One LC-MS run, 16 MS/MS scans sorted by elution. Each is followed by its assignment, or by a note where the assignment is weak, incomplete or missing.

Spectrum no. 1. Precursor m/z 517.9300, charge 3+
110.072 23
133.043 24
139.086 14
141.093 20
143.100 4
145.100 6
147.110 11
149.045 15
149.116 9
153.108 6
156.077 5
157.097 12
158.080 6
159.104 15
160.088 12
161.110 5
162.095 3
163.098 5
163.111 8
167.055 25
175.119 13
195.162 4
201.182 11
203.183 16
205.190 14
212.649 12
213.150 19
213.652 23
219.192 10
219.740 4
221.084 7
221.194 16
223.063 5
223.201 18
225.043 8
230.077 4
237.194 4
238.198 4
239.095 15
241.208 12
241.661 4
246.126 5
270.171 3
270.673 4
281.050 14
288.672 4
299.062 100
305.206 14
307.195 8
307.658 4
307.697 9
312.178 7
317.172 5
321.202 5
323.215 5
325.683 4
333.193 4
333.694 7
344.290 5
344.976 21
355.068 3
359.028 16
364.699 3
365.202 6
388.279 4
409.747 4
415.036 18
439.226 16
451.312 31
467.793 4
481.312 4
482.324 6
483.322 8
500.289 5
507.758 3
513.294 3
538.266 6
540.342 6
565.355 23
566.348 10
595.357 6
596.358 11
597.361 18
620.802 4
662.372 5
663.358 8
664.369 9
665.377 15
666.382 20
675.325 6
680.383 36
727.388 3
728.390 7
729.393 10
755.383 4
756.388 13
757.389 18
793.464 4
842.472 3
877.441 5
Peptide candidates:
1. (itraq8)-RDWDHPEHR (0.25)
2. something unlisted (0.75)
Peak labels:
- 175.12: y1
- 312.18: y2
- 538.27: y4
- 675.33: y5
- 288.67: b2²⁺
- 877.44: b4
- 439.23: b4²⁺
- 507.76: b5²⁺
- 620.80: b7²⁺
- 110.07: imm. H

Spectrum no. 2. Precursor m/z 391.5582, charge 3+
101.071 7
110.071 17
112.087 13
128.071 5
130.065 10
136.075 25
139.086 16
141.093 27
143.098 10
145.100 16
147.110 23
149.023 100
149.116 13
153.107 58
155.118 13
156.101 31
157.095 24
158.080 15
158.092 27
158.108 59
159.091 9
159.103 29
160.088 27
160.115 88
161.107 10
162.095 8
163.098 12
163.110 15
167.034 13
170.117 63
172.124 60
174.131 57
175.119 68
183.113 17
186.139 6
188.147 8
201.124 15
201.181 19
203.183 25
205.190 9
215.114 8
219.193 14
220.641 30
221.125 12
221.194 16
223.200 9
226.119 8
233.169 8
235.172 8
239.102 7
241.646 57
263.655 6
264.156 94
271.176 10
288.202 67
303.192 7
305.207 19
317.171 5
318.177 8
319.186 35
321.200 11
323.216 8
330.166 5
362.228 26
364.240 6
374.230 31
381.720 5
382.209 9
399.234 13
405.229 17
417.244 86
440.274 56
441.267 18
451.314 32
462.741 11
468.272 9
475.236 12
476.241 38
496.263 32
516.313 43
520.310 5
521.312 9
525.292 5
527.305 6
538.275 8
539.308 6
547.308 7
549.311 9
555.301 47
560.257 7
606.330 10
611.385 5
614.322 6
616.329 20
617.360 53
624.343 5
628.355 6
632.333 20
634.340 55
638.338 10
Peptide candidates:
1. (itraq8)-SYTVELR at M+1 (0.99)
Peak labels:
- 175.12: y1
- 288.20: y2
- 417.24: y3
- 516.31: y4
- 617.36: y5
- 158.09: y1-NH3
- 271.18: y2-NH3
- 399.23: y3-H2O
- 638.34: b3-H2O
- 628.36: a3
- 330.17: int TVE
- 112.09: imm. R-NH3
- 136.08: imm. Y

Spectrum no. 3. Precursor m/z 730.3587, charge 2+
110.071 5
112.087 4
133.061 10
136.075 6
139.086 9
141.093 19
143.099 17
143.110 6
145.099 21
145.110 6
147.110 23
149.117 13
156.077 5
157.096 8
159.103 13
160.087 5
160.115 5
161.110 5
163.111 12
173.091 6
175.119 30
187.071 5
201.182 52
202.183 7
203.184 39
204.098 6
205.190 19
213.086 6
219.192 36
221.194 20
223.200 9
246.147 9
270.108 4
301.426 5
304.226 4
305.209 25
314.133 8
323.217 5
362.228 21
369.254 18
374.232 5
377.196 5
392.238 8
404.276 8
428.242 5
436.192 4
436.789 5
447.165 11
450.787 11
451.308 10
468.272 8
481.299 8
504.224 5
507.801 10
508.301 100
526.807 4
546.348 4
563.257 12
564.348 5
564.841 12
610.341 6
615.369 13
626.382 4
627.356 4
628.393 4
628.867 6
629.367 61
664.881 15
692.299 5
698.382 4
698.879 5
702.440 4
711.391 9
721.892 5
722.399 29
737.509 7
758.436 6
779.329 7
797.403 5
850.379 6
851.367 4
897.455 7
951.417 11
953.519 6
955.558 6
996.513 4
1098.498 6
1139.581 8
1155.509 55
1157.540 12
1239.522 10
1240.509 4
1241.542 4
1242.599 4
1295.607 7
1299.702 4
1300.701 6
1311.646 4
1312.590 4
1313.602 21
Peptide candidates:
1. (itraq8)-GFTASEVC(cam)ER (0.90)
Peak labels:
- 175.12: y1
- 563.26: y4
- 692.30: y5
- 779.33: y6
- 850.38: y7
- 951.42: y8
- 1098.50: y9
- 362.23: b1
- 610.34: b3
- 897.46: b6
- 996.51: b7
- 447.17: y3-NH3
- 481.30: a2
- 112.09: imm. R-NH3
- 305.21: tag ion

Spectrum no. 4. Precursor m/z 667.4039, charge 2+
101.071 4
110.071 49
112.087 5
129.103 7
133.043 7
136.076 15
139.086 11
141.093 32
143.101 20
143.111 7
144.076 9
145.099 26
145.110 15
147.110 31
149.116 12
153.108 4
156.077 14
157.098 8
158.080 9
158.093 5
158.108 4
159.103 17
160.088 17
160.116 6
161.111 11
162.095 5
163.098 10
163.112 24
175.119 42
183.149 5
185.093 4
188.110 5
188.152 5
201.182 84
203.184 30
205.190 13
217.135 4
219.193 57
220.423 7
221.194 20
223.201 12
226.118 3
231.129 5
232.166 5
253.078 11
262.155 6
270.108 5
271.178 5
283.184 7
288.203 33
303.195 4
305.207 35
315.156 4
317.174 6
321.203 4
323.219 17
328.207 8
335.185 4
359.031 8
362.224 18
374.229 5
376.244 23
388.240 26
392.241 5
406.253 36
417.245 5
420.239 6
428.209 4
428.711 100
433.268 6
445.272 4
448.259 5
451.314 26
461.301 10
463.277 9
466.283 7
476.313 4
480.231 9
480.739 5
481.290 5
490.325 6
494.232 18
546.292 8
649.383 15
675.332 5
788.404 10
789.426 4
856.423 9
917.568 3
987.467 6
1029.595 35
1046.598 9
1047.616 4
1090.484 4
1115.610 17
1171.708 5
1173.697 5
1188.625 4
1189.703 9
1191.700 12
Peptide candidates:
1. LK(itraq8)LEEEIR (0.90)
Peak labels:
- 175.12: y1
- 288.20: y2
- 417.25: y3
- 546.29: y4
- 675.33: y5
- 788.40: y6
- 917.57: b5
- 1046.60: b6
- 158.09: y1-NH3
- 271.18: y2-NH3
- 1029.60: b6-NH3
- 112.09: imm. R-NH3

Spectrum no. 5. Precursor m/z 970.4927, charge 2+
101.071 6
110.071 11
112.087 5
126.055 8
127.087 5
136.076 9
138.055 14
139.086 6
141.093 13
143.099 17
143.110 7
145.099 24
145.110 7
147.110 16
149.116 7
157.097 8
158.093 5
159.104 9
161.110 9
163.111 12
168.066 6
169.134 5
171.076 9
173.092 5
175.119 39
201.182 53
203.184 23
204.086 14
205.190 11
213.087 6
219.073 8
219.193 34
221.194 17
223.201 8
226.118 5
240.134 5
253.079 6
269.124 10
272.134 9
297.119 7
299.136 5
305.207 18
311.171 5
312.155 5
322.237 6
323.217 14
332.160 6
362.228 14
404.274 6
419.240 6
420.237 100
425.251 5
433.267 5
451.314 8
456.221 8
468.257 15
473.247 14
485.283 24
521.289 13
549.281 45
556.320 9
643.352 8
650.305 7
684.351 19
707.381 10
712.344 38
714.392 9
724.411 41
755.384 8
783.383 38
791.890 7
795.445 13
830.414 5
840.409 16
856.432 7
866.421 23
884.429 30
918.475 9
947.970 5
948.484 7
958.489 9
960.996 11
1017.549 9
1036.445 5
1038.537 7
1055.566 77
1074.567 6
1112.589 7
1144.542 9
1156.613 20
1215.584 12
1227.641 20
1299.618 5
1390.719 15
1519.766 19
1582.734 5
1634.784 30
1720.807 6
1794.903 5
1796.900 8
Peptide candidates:
1. (itraq8)-DEYATPYAPAAPVNR at M+1 (0.99)
Peak labels:
- 175.12: y1
- 485.28: y4
- 556.32: y5
- 724.41: y7
- 795.45: y8
- 1055.57: y10
- 1156.61: y11
- 1227.64: y12
- 1390.72: y13
- 1519.77: y14
- 420.24: b1
- 549.28: b2
- 712.34: b3
- 783.38: b4
- 884.43: b5
- 1144.54: b7
- 1215.58: b8
- 158.09: y1-NH3
- 272.13: y2-NH3
- 468.26: y4-NH3
- 707.38: y7-NH3
- 1038.54: y10-NH3
- 866.42: b5-H2O
- 521.29: a2
- 684.35: a3
- 755.38: a4
- 856.43: a5
- 961.00: prec-H2O²⁺
- 173.09: int AT
- 240.13: int APA
- 311.17: int PVN
- 332.16: int PYA
- 112.09: imm. R-NH3
- 136.08: imm. Y

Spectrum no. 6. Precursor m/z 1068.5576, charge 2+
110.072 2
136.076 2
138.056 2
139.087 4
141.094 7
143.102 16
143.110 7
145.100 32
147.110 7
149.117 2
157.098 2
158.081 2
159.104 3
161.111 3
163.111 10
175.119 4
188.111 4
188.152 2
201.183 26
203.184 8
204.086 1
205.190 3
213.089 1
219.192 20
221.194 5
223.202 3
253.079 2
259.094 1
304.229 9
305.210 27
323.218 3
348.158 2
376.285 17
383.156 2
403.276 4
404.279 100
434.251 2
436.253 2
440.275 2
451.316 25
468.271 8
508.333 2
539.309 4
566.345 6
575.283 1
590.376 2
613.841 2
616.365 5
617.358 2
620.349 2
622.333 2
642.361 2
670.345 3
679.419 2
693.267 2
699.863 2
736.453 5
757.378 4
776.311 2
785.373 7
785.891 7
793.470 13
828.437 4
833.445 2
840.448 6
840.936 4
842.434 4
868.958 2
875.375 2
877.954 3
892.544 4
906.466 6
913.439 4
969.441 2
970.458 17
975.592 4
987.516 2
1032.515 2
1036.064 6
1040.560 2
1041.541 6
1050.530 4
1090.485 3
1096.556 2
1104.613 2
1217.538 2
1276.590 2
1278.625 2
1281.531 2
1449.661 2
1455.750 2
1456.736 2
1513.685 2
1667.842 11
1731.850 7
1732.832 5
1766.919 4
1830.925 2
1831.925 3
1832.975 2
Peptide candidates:
1. (itraq8)-VPDSTYEM(ox)VGGLDK(itraq8) at M+1 (0.99)
Peak labels:
- 451.32: y1
- 566.35: y2
- 679.42: y3
- 736.45: y4
- 793.47: y5
- 892.54: y6
- 1731.85: y13
- 404.28: b1
- 616.37: b3
- 1096.56: b7
- 1667.84: y13-CH4SO
- 376.29: a1
- 1036.06: prec-CH4SO²⁺
- 136.08: imm. Y

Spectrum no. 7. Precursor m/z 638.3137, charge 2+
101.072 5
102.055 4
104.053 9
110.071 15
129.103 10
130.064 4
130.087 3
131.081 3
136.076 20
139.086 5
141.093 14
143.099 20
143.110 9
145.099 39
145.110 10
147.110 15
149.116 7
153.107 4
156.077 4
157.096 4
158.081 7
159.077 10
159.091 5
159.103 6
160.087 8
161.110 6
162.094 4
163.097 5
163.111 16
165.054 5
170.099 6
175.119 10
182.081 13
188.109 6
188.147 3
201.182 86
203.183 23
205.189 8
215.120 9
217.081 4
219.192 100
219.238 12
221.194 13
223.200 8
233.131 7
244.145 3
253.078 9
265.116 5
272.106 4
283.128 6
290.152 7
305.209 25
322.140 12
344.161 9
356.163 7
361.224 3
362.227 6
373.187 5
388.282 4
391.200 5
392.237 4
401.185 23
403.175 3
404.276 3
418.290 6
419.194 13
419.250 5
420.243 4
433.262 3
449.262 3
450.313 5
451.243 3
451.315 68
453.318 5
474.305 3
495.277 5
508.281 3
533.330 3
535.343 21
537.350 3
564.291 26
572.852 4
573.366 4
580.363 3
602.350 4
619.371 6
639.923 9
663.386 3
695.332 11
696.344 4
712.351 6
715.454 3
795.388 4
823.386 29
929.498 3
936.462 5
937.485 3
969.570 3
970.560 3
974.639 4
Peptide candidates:
1. (itraq8)-GSDMQIGTY (0.90)
Peak labels:
- 182.08: y1
- 283.13: y2
- 362.23: b1
- 449.26: b2
- 564.29: b3
- 695.33: b4
- 823.39: b5
- 936.46: b6
- 265.12: y2-H2O
- 322.14: y3-H2O
- 795.39: a5
- 101.07: imm. Q
- 104.05: imm. M
- 136.08: imm. Y
- 305.21: tag ion

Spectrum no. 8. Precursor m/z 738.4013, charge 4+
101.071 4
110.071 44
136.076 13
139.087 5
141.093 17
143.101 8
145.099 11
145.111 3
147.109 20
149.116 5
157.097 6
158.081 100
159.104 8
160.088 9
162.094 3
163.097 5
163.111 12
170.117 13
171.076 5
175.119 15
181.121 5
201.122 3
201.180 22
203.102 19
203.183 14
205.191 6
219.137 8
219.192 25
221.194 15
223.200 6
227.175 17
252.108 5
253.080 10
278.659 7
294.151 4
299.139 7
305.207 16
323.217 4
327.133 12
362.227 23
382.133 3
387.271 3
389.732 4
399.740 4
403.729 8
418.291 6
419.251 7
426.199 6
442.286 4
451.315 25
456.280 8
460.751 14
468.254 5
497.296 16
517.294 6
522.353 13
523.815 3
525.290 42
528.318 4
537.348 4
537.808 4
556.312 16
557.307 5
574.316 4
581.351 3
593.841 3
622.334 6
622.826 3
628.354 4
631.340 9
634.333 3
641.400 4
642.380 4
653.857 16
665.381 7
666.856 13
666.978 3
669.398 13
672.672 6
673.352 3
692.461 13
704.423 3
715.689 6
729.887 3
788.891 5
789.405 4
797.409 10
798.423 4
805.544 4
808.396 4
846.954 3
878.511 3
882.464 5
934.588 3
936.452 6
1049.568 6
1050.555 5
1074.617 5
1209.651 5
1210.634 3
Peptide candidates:
1. (itraq8)-NHIHNLNNAFNVAHDELGIAK(itraq8) at M+1 (0.99)
Peak labels:
- 451.32: y1
- 522.35: y2
- 692.46: y4
- 805.54: y5
- 934.59: y6
- 593.84: y8²⁺
- 419.25: b1
- 556.31: b2
- 278.66: b2²⁺
- 669.40: b3
- 403.73: b4²⁺
- 460.75: b5²⁺
- 517.29: b6²⁺
- 574.32: b7²⁺
- 631.34: b8²⁺
- 666.86: b9²⁺
- 797.41: b11²⁺
- 846.95: b12²⁺
- 882.46: b13²⁺
- 634.33: b14³⁺
- 672.67: b15³⁺
- 715.69: b16³⁺
- 622.33: b8-H2O²⁺
- 622.83: b8-NH3²⁺
- 788.89: b11-NH3²⁺
- 528.32: a2
- 641.40: a3
- 382.13: int HDE
- 110.07: imm. H

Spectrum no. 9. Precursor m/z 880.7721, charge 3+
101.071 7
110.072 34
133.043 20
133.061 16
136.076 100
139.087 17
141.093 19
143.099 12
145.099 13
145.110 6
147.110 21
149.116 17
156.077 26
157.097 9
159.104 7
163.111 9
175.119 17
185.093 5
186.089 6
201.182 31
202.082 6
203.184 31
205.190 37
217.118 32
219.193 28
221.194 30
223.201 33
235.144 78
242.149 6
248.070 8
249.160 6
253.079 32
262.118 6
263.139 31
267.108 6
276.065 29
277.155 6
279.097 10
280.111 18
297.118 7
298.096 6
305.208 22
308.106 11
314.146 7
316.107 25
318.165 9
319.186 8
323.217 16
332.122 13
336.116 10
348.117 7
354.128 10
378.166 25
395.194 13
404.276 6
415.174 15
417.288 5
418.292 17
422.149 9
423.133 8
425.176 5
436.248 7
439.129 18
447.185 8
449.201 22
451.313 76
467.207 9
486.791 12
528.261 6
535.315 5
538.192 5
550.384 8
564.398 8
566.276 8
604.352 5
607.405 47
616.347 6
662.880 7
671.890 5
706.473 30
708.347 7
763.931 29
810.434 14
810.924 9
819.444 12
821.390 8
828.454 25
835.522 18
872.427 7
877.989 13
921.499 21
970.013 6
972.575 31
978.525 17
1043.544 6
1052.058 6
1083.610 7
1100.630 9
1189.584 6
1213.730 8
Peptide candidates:
1. VYDC(cam)FNSVEGQQLQHEVGVK(itraq8) (0.99)
Peak labels:
- 451.31: y1
- 550.38: y2
- 607.41: y3
- 706.47: y4
- 835.52: y5
- 972.58: y6
- 486.79: y6²⁺
- 1100.63: y7
- 1213.73: y8
- 763.93: y11²⁺
- 828.45: y12²⁺
- 877.99: y13²⁺
- 921.50: y14²⁺
- 978.53: y15²⁺
- 1052.06: y16²⁺
- 1189.58: y18²⁺
- 263.14: b2
- 378.17: b3
- 538.19: b4
- 1083.61: y7-NH3
- 662.88: y9-NH3²⁺
- 819.44: y12-H2O²⁺
- 970.01: y15-NH3²⁺
- 1043.54: y16-NH3²⁺
- 235.14: a2
- 157.10: int VG
- 186.09: int GQ
- 202.08: int NS
- 242.15: int QL
- 248.07: int DC(cam)-CO
- 262.12: int FN
- 267.11: int HE
- 276.07: int DC(cam)
- 279.10: int YD
- 280.11: int C(cam)F-CO
- 308.11: int C(cam)F
- 314.15: int GQQ
- 422.15: int C(cam)FN
- 423.13: int DC(cam)F
- 439.13: int YDC(cam)
- 101.07: imm. Q
- 110.07: imm. H
- 133.04: imm. C(cam)
- 136.08: imm. Y

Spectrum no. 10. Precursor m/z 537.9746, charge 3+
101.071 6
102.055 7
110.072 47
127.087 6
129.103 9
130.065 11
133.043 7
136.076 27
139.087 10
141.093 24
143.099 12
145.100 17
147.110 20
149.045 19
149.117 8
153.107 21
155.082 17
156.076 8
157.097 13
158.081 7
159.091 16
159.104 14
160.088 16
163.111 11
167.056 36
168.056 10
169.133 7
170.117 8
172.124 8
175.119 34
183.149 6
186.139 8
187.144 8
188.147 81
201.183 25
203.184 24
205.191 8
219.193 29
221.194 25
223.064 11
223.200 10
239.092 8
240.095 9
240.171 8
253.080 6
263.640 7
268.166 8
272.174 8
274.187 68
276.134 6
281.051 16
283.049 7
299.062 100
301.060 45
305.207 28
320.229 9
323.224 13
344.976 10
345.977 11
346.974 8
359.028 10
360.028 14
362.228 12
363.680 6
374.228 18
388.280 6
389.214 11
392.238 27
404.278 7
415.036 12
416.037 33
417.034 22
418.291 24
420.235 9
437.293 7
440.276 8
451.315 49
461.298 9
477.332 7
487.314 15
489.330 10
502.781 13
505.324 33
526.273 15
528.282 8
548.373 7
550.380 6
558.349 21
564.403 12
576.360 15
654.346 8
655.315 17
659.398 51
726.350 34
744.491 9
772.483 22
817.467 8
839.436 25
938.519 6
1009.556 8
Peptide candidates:
1. (itraq8)-SLPGILAEHDVR at M+1 (0.99)
Peak labels:
- 175.12: y1
- 274.19: y2
- 389.21: y3
- 526.27: y4
- 263.64: y4²⁺
- 655.32: y5
- 726.35: y6
- 363.68: y6²⁺
- 839.44: y7
- 392.24: b1
- 505.32: b2
- 659.40: b4
- 772.48: b5
- 487.31: b2-H2O
- 477.33: a2
- 744.49: a5
- 268.17: int LPG
- 102.06: imm. E
- 110.07: imm. H

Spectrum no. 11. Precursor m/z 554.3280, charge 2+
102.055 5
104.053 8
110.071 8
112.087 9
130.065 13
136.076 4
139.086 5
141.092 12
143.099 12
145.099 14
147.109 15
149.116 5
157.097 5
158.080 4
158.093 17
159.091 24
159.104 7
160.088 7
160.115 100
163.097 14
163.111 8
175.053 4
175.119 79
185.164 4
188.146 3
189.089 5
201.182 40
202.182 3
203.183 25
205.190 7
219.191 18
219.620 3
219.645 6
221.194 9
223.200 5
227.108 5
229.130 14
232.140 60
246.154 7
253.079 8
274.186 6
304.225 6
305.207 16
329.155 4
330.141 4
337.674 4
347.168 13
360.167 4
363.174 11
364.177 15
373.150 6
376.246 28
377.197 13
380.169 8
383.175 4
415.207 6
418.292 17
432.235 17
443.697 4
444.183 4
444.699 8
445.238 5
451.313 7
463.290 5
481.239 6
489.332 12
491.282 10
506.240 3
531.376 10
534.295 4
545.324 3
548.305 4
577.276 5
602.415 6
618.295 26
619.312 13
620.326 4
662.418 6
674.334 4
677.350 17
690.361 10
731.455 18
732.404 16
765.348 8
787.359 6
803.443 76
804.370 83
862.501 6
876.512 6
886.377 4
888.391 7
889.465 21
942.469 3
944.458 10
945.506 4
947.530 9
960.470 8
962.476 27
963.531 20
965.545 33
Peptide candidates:
1. (itraq8)-LLMVN(deam)GR (0.85)
2. something unlisted (0.15)
Peak labels:
- 175.12: y1
- 232.14: y2
- 347.17: y3
- 577.28: y5
- 690.36: y6
- 418.29: b1
- 531.38: b2
- 662.42: b3
- 876.51: b5
- 158.09: y1-NH3
- 329.16: y3-H2O
- 330.14: y3-NH3
- 545.32: prec-H2O²⁺
- 104.05: imm. M
- 112.09: imm. R-NH3
Looks chimeric with: (itraq8)-ALLEMAR, charge 2, m/z 554.33; its peaks: y2 246.15, y3 377.20, b2 489.33, y4 506.24, b3 602.42, b4 731.46, y6 732.40, b5 862.50

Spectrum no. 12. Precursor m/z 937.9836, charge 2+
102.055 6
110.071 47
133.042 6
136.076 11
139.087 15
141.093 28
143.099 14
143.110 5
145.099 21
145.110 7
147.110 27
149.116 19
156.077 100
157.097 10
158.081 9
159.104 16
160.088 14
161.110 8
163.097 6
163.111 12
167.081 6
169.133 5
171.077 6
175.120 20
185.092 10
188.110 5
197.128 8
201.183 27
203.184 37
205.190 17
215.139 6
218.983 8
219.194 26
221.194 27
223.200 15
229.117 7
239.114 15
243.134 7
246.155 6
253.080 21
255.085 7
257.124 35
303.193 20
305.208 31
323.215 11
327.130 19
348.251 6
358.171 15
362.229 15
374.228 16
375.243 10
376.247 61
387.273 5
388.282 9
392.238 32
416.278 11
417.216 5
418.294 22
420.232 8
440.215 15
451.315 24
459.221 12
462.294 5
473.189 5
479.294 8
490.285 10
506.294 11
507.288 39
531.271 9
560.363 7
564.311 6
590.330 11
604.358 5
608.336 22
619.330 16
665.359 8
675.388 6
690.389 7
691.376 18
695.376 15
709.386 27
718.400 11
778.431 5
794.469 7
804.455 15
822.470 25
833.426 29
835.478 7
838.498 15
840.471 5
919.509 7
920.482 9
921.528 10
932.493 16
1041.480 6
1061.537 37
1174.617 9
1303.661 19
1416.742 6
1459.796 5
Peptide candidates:
1. (itraq8)-GQEVDVEIELTTTH (0.99)
Peak labels:
- 156.08: y1
- 257.12: y2
- 358.17: y3
- 459.22: y4
- 362.23: b1
- 490.29: b2
- 619.33: b3
- 718.40: b4
- 833.43: b5
- 932.49: b6
- 1061.54: b7
- 1174.62: b8
- 1303.66: b9
- 1416.74: b10
- 239.11: y2-H2O
- 462.29: a2
- 102.06: imm. E
- 110.07: imm. H

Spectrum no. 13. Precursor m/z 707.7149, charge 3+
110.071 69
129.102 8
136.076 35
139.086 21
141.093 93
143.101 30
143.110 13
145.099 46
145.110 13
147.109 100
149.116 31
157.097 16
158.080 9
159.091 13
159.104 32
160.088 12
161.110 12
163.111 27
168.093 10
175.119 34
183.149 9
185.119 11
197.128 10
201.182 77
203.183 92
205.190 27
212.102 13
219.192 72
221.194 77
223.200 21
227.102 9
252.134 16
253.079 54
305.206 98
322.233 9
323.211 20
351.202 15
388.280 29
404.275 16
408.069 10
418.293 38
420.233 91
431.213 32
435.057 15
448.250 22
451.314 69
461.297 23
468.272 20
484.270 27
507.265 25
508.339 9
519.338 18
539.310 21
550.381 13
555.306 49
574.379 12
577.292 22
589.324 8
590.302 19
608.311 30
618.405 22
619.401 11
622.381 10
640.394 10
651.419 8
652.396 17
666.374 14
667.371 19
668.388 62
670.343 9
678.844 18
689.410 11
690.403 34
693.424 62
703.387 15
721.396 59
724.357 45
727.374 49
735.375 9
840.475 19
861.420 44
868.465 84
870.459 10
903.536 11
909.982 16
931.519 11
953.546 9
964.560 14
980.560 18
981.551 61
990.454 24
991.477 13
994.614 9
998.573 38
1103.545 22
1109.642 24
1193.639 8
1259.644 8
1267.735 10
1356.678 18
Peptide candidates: no peptide assigned

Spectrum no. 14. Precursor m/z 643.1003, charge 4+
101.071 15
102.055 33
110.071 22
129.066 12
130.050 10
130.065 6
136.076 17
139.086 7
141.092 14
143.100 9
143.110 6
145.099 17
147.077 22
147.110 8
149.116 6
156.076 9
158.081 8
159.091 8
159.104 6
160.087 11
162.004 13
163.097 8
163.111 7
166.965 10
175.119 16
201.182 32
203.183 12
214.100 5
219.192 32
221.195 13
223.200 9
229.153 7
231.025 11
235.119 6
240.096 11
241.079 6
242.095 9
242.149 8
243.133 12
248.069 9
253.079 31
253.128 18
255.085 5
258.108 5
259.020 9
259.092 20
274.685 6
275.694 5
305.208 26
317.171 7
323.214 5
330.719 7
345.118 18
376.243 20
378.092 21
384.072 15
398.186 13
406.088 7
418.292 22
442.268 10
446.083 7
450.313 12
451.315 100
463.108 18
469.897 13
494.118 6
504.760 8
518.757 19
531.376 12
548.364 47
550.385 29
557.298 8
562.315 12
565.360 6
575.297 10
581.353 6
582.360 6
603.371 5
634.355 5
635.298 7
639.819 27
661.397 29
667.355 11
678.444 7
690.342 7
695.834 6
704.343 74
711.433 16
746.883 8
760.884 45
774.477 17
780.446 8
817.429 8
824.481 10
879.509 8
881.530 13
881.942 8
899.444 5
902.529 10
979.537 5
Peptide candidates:
1. (itraq8)-HN(deam)DINHLEELLEEQVK(itraq8) (0.85)
2. (itraq8)-HNDIN(deam)HLEELLEEQVK(itraq8) (0.10)
The doubt is over which residue is modified.
Peak labels under the best match:
- 451.32: y1
- 550.39: y2
- 275.69: y2²⁺
- 678.44: y3
- 442.27: b1
- 557.30: b2
- 899.44: b5
- 518.76: b6²⁺
- 575.30: b7²⁺
- 639.82: b8²⁺
- 704.34: b9²⁺
- 469.90: b9³⁺
- 760.88: b10²⁺
- 817.43: b11²⁺
- 881.94: b12²⁺
- 695.83: b9-NH3²⁺
- 101.07: imm. Q
- 102.06: imm. E
- 110.07: imm. H

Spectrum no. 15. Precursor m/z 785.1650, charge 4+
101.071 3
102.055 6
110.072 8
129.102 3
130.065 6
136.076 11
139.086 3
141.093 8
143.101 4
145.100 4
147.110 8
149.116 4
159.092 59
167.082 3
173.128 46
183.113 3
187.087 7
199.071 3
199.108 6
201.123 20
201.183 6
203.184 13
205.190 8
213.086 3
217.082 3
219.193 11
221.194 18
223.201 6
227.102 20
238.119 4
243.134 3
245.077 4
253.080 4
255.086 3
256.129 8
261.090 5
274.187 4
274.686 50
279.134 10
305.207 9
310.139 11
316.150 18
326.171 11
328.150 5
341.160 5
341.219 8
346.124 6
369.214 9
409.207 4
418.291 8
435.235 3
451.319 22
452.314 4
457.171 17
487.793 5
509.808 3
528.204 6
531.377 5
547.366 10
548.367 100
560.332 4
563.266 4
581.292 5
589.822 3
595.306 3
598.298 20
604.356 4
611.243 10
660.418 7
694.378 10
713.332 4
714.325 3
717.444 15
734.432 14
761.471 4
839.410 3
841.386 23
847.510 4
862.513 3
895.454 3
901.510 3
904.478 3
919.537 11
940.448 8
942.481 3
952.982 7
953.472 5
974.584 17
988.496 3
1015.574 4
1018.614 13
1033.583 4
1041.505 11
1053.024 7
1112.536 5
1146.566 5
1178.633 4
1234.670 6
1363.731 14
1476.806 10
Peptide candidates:
1. TVDLGDK(itraq8)GEIIMDHFEWLGEPK(itraq8) (0.90)
Peak labels:
- 451.32: y1
- 548.37: y2
- 274.69: y2²⁺
- 734.43: y4
- 847.51: y5
- 201.12: b2
- 316.15: b3
- 1033.58: b7
- 988.50: b15²⁺
- 1053.02: b16²⁺
- 183.11: b2-H2O
- 1015.57: b7-H2O
- 173.13: a2
- 102.06: imm. E
- 110.07: imm. H
- 159.09: imm. W

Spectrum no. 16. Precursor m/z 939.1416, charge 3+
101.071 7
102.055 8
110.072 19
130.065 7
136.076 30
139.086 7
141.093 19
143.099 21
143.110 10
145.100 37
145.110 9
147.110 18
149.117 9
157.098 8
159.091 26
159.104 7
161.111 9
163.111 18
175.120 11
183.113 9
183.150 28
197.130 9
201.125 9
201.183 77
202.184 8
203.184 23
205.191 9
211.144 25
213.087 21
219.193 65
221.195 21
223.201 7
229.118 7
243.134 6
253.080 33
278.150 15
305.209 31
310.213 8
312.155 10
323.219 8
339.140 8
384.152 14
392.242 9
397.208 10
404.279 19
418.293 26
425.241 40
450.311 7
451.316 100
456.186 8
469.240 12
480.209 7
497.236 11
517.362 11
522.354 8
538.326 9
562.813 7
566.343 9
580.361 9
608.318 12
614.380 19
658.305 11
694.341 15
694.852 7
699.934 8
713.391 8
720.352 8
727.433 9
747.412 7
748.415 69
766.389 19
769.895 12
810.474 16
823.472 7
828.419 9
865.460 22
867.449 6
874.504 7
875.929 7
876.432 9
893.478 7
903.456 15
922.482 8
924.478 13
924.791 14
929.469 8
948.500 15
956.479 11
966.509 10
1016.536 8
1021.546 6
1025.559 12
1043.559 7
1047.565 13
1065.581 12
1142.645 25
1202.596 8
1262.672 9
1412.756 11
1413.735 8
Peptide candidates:
1. (itraq8)-SSESAVTVPDVPSFETLFEK(itraq8) + a calcium ion in place of two protons (+37.947 Da) (site open) (0.90)
Peak labels:
- 451.32: y1
- 580.36: y2
- 727.43: y3
- 720.35: y9²⁺
- 769.90: y10²⁺
- 875.93: y12²⁺
- 392.24: b1
- 608.32: b3
- 766.39: b5
- 865.46: b6
- 966.51: b7
- 1065.58: b8
- 823.47: y4-NH3
- 1016.54: y15-H2O²⁺
- 948.50: b7-H2O
- 1047.57: b8-H2O
- 102.06: imm. E
- 876.43: y12²⁺ 13C

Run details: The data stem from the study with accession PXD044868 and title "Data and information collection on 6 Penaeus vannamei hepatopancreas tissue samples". The sample analysed here came from Penaeus vannamei. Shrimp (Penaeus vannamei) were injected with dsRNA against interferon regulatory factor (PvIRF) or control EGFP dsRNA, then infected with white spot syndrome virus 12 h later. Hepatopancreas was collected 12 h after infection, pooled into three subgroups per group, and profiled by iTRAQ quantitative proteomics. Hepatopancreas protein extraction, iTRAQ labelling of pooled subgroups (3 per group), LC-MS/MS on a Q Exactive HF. Experimental condition: material: hepatopancreas; treatment: white spot syndrome virus infection; time: 12 h post infection. The sample was digested using trypsin. The measurements were made on Q Exactive HF.